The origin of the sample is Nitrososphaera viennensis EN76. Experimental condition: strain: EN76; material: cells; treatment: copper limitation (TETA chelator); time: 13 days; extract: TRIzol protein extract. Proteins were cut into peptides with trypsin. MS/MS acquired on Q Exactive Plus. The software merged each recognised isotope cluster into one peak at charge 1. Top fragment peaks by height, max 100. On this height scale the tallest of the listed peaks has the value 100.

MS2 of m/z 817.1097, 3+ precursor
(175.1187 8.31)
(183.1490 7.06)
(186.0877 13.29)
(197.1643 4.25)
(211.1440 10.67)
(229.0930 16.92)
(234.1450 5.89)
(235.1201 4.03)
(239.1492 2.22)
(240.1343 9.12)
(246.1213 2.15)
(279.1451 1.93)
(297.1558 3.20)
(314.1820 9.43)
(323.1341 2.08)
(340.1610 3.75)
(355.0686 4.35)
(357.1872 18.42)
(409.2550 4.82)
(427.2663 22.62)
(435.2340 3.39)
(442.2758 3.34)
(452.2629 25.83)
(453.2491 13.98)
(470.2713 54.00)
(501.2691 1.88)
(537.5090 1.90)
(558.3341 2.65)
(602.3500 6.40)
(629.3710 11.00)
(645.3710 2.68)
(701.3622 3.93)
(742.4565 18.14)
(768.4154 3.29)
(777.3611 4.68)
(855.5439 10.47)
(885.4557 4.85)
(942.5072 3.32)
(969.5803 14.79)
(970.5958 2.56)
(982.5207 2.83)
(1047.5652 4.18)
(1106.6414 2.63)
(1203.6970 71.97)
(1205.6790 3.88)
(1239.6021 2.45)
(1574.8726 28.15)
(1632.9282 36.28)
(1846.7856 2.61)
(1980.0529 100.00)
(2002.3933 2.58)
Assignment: [Carbamyl]-GQKLPIFSGSGMPHNILAAQIAR (90%)
Molecular formula: C108H177N33O30S
Error: +0.5 ppm
Bond coverage: 13 of 22
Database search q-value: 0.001
Observed mass: 2448.307 Da
Assigned peaks:
- 175.1187: y1
- 558.3341: y5
- 629.3710: y6
- 742.4565: y7
- 855.5439: y8
- 969.5803: y9
- 1106.6414: y10
- 1203.6970: y11
- 602.3500: y11^2
- 768.4154: y15^2
- 885.4557: y17^2
- 1980.0529: y19
- 229.0930: b2
- 357.1872: b3
- 470.2713: b4
- 340.1610: b3-17
- 452.2629: b4-18
- 453.2491: b4-17
- 442.2758: a4
- 183.1490: internal LP-28
- 211.1440: internal LP
- 235.1201: internal PH